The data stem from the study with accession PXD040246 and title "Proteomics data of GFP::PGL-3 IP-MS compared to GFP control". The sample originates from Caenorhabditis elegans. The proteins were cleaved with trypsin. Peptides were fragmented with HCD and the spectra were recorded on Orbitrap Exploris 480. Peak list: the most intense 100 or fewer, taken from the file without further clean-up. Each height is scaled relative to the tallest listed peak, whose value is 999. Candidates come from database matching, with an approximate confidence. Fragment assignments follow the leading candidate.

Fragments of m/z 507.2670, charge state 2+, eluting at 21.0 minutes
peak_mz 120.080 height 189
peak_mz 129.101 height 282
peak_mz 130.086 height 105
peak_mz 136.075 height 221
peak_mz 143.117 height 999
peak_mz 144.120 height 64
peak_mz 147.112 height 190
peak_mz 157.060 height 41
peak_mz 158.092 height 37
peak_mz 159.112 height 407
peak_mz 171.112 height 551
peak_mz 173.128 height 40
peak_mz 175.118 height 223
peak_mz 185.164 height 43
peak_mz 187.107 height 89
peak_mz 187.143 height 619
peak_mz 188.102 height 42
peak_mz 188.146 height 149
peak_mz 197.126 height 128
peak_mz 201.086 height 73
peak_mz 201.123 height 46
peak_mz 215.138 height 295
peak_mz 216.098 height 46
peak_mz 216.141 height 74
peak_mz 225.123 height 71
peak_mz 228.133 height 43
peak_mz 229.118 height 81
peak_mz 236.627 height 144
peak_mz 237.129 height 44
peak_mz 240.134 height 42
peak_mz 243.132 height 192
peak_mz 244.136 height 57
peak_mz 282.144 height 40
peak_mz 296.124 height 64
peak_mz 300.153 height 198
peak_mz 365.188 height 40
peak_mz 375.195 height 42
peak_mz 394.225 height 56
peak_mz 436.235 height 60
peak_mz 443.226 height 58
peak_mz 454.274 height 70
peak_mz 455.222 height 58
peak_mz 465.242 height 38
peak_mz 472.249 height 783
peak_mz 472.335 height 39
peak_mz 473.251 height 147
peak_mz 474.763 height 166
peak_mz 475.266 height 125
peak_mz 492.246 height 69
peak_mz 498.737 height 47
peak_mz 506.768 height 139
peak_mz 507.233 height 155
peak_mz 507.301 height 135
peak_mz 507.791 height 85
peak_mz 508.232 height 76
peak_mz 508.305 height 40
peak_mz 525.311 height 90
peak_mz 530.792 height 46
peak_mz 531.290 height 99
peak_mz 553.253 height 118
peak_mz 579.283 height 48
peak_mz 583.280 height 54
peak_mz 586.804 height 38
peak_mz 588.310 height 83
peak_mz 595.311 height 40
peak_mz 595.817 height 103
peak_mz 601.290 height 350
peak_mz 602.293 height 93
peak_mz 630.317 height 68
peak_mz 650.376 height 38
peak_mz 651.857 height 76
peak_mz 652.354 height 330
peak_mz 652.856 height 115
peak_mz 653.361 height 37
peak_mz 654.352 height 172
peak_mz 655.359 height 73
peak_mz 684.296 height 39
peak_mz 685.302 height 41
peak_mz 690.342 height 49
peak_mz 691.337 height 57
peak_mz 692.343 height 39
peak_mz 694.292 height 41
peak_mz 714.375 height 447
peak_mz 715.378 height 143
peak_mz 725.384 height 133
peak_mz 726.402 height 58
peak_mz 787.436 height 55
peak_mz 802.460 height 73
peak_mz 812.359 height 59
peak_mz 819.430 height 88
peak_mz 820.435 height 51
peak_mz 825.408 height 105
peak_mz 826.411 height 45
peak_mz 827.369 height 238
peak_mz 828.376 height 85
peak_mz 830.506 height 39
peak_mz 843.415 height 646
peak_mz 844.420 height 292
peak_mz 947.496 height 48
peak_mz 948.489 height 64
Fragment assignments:
  175.118 y1
  375.195 y3
  472.249 y4
  236.627 y4++
  601.290 y5
  714.375 y6
  843.415 y7
  171.112 b2
  300.153 b3
  158.092 y1-NH3
  455.222 y4-NH3
  583.280 y5-H2O
  825.408 y7-H2O
  282.144 b3-H2O
  143.117 a2
  144.120 a2 isotope
  237.129 y4++ isotope
  473.251 y4 isotope
  602.293 y5 isotope
  715.378 y6 isotope
  826.411 y7-H2O isotope
  844.420 y7 isotope
Best match: AVELEPAER (confidence 0.99)
Mods: none | Molecular formula: C43H72N12O16 | Calculated mass: 1012.5189 Da | Matched intensity: 41% | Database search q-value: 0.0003 | Protein: DNA mismatch repair protein (msh-6, Q9N3T8) | Organism: Caenorhabditis elegans | Residues the ladder does not order: A1-V2, A7-E8